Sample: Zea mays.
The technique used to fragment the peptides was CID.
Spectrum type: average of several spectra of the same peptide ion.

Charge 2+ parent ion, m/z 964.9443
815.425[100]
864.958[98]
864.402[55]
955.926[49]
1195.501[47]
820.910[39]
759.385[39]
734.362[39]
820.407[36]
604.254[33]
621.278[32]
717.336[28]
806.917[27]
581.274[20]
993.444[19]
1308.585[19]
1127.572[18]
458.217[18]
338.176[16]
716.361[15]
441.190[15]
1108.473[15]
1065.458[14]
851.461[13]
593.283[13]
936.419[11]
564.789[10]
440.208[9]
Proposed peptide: QVTEYISDEPWGWYR, confident, 99%
PTMs: none; Monoisotopic mass: 1927.8741 Da; Matched intensity: 53%; Order not fixed by the main ion series: Q1-E4, P10-W11, G12-W13, Y14-R15
Assigned peaks:
864.402,y6
955.926,precursor-H2O++
1195.501,y9
734.362,b6
604.254,b5-NH3
621.278,b5
717.336,b6-NH3
581.274,y4
993.444,y7
1308.585,y10
458.217,b4
338.176,y2
441.190,b4-NH3
1108.473,y8
1065.458,b9
593.283,a5
936.419,b8
440.208,b4-H2O